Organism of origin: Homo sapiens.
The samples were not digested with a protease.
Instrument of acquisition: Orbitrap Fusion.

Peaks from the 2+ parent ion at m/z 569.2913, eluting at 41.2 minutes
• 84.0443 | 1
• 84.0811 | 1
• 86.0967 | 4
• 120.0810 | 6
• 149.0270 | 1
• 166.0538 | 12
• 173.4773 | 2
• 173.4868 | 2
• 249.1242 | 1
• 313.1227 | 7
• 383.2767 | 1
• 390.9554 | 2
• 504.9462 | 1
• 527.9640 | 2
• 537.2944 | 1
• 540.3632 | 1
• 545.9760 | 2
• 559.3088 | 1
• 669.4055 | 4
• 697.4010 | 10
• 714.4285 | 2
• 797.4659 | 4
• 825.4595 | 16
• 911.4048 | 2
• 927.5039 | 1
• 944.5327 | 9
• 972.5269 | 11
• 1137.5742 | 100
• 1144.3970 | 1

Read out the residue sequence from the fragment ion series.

The precursor, m/z 569.2913 with charge state 2+, has neutral mass 1136.568 Da.

y ladder, starting at 19.018 for water plus a proton, read from the C-terminus:
y1 166.0538: +147.0360 = M(+15.99)
y2 313.1227: +147.0689 = F
y? 911.4048: +598.2821 = an unresolved gap
The last y ion falls 226.17 short of MH+, which corresponds to maybe L/I + L/I

In the b series, reading runs from the N-terminus and begins at a proton (1.007):
b? 383.2767: +382.2694 = an unresolved gap
b? 697.4010: +314.1243 = a gap (could be Q + W, in either order)
b? 825.4595: +128.0585 = Q
b? 972.5269: +147.0674 = F
How far from the last b ion to MH+ minus water? 147.04 = M(+15.99)

The complement of y 911.4048 lies 156.10 from b 383.2767: R

Sequence with mass gaps: <226.17>R<314.1243>QFM[Oxidation].

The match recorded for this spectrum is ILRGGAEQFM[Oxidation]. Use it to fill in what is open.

226.17 = IL (calculated 226.168)
314.1243 = GGAE (calculated 314.123)
The peptide's calculated mass is 1136.565 Da.

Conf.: near certain
Annotation: 84.0443 [Imm-E-H2O]; 86.0967 [Imm-L/I]; 120.0810 [Imm-F]; 166.0538 [y1]; 249.1242 [y2-CH4SO]; 313.1227 [y2]; 383.2767 [b3]; 537.2944 [p-CH4SO++]; 669.4055 [a7]; 697.4010 [b7]; 797.4659 [a8]; 825.4595 [b8]; 911.4048 [y8]; 944.5327 [a9]; 972.5269 [b9]; 1137.5742 [p]